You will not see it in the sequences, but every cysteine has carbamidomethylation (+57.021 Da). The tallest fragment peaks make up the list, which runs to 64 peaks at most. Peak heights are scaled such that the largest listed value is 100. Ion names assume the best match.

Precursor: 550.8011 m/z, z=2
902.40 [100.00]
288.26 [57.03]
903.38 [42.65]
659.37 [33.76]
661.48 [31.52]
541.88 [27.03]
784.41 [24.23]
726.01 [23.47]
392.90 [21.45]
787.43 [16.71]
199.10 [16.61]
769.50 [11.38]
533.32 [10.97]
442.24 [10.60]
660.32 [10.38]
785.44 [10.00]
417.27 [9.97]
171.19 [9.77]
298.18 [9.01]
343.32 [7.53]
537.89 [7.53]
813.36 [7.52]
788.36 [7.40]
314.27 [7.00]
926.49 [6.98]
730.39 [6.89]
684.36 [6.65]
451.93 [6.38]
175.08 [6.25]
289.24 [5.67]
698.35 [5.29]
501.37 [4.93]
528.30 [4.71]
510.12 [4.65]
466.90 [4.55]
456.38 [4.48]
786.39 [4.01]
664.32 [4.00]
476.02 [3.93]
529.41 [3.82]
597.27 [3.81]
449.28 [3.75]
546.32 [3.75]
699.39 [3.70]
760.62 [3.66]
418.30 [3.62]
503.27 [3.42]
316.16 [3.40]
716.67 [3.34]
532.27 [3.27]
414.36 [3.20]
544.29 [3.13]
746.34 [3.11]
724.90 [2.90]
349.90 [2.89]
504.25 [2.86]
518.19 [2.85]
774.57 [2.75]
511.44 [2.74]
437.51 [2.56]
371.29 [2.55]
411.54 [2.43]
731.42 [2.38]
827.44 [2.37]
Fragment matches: 902.40 [y8]; 288.26 [y2]; 903.38 [y8 isotope]; 659.37 [y5]; 541.88 [parent-H2O²⁺]; 787.43 [y7]; 199.10 [b2]; 769.50 [y7-H2O]; 442.24 [b5]; 660.32 [y5 isotope]; 417.27 [y3]; 171.19 [a2]; 813.36 [b8]; 788.36 [y7 isotope]; 314.27 [b3]; 926.49 [b9]; 730.39 [y6]; 684.36 [b7]; 175.08 [y1]; 528.30 [y4-H2O]; 546.32 [y4]; 418.30 [y3 isotope]; 371.29 [b4]; 731.42 [y6 isotope]
Rank 1: VVDGALEELR, very high
Chemical formula: C47H81N13O17
Monoisotopic mass: 1099.5873 Da
Precursor mass error: +0.3 ppm
Intensity explained: 61%
Bond coverage: 8 of 9

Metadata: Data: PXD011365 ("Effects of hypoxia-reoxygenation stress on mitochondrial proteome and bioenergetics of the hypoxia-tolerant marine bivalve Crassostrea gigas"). Taxonomy: Magallana gigas. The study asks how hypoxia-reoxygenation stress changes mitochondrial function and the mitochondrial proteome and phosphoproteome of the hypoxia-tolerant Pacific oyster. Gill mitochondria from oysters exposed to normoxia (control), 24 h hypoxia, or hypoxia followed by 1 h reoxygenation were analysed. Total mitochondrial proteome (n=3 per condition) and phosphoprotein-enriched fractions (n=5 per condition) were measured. Sample conditions: material: gill mitochondria; extract: phosphoprotein-enriched mitochondrial proteins. The proteins underwent trypsin digestion. Fragment m/z values are accurate only to about 0.5.